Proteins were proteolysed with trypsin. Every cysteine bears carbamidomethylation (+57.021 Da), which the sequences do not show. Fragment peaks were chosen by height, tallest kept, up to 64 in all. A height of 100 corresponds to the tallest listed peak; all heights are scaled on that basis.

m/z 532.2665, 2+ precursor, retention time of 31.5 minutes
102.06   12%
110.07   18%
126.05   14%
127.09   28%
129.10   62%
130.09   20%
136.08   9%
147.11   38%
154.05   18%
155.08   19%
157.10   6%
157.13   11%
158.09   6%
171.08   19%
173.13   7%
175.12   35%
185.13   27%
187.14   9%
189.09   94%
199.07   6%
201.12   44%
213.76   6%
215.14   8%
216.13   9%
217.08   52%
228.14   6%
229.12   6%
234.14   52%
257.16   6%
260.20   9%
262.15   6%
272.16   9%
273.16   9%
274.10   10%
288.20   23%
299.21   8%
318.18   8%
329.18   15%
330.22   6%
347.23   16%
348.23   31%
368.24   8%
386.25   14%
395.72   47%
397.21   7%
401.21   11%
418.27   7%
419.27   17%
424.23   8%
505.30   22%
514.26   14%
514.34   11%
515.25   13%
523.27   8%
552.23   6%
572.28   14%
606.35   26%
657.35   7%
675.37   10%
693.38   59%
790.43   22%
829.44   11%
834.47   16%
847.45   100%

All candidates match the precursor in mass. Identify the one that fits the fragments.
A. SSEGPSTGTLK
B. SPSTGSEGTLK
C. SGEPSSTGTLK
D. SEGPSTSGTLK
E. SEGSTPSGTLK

Select D (SEGPSTSGTLK). Matched ions (b and y): 4 for A, 3 for B, 8 for C, 12 for D and 10 for E.

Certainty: 0.99
Peak annotations: y1 = 147.11, y2 = 260.20, y4 = 418.27, y5 = 505.30, y6 = 606.35, y7 = 693.38, y8 = 790.43, y8^2 = 395.72, y9 = 847.45, y9^2 = 424.23, b2 = 217.08, b3 = 274.10, y1-18 = 129.10, y1-17 = 130.09, y7-18 = 675.37, y9-18 = 829.44, b2-18 = 199.07, a2 = 189.09, p-18^2 = 523.27, GP-28 internal = 127.09, GP internal = 155.08, TL-28 internal = 187.14, TL internal = 215.14, Imm-E = 102.06